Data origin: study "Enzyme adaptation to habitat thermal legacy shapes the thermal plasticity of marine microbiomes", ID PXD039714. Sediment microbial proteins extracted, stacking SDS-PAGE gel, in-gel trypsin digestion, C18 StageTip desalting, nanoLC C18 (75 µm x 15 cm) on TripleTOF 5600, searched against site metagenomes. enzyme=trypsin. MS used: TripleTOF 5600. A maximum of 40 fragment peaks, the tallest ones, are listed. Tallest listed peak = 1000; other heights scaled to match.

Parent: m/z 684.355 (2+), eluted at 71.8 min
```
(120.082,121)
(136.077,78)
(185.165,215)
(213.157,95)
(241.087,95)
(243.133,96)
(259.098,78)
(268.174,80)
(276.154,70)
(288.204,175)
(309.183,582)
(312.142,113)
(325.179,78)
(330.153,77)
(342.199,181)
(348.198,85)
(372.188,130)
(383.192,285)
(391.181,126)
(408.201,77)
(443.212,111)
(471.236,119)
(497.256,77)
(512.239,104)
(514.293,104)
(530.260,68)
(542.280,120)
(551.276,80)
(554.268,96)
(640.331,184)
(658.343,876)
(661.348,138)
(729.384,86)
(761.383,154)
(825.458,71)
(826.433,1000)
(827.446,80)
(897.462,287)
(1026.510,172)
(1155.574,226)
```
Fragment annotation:
a2	185.165
b2	213.157
internal LE	243.133
y2	276.154
b3	342.199
internal PGID	383.192
y3	391.181
internal LEEA	443.212
b4	471.236
b5	542.280
y6-H2O	640.331
y6	658.343
y7	729.384
y8	826.433
y9	897.462
y10	1026.510
y11	1155.574
Top candidate: VLEEAPAPGIDEK
Chance of being right: 0.70
Could also be: VLEEAPAPGLDEK 0.30